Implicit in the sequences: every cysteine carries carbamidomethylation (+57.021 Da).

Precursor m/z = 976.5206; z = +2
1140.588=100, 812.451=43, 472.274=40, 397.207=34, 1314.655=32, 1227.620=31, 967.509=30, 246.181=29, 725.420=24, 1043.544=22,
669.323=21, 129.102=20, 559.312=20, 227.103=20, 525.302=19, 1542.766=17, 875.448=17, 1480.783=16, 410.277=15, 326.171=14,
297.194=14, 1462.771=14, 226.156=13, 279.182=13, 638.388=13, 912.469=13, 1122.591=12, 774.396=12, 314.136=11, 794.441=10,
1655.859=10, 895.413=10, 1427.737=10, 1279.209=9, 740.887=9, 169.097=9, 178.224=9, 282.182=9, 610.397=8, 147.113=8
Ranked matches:
1) KPALDLSSPPATSQSPEVK 99%
Chemical formula: C85H142N22O30 | Monoisotopic mass: 1951.0262 Da | Precursor error: +0.2 ppm | Matched intensity: 94% | Measured neutral mass: 1951.027 Da | Residues the ladder does not order: P10-A11, S13-Q14, P16-E17
Marked peaks: y1-H2O = 129.10; y1 = 147.11; int(PA) = 169.10; b2 = 226.16; int(PE) = 227.10; y2 = 246.18; b3-H2O = 279.18; int(PAL) = 282.18; b3 = 297.19; int(SPE) = 314.14; int(PEV) = 326.17; int(PALD) = 397.21; b4 = 410.28; y4 = 472.27; b5 = 525.30; y5 = 559.31; a6 = 610.40; b6 = 638.39; b7 = 725.42; b15++ = 740.89; y7 = 774.40; b8-H2O = 794.44; b8 = 812.45; y8 = 875.45; y18++ = 912.47; precursor-H2O++ = 967.51; y10 = 1043.54; y11-H2O = 1122.59; y11 = 1140.59; y12 = 1227.62; y13 = 1314.66; y14 = 1427.74; b15-H2O = 1462.77; b15 = 1480.78; y15 = 1542.77; y16 = 1655.86

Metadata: Experimental condition: run type: standard. The method of fragmentation was HCD. These are synthetic peptides, not a digest.